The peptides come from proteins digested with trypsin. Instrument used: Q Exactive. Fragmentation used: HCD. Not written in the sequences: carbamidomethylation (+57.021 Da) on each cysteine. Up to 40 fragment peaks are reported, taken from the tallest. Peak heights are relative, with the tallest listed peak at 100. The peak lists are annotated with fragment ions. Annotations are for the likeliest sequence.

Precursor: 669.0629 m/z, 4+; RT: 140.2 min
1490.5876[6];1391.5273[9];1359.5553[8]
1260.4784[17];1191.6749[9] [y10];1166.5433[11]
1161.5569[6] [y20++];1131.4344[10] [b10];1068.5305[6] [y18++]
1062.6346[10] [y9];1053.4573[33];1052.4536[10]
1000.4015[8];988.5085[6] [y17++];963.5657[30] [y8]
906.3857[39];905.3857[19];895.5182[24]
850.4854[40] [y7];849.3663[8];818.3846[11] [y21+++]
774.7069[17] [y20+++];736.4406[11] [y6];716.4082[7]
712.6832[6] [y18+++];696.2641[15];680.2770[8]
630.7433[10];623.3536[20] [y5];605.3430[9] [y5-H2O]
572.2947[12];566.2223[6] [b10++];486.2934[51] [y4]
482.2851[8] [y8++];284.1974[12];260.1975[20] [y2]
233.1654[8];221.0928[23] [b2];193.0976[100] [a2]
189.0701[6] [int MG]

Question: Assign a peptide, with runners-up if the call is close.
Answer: GYMGECGYRGGYMEVINLHPEIK [firm, 99%]